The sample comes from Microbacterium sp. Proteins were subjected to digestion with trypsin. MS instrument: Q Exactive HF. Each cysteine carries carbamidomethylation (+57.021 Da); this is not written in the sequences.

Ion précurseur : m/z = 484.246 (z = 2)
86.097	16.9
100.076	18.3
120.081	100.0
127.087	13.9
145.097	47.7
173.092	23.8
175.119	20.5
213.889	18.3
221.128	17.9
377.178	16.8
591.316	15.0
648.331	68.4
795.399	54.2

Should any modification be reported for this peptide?
Modifications to report: none.

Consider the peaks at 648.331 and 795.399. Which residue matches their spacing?
The step is 147.068; phenylalanine (F) has residue mass 147.068 and matches it.

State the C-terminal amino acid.
Arginine, R.

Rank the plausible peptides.
ATFGTLSDR
Confidence: 0.99

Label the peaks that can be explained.
ion	m/z
immonium L/I	86.10
immonium F	120.08
a2	145.10
b2	173.09
y1	175.12
b4	377.18
b6	591.32
y6	648.33
y7	795.40

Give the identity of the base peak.
The ion observed at m/z 120.081 is immonium F. It represents the immonium ion of phenylalanine.

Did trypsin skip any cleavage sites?
No missed sites.

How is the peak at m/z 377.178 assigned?
At m/z 377.178: b4, corresponding to the first 4 residues (ATFG), charge 1+.

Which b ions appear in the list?
b2, b4 and b6.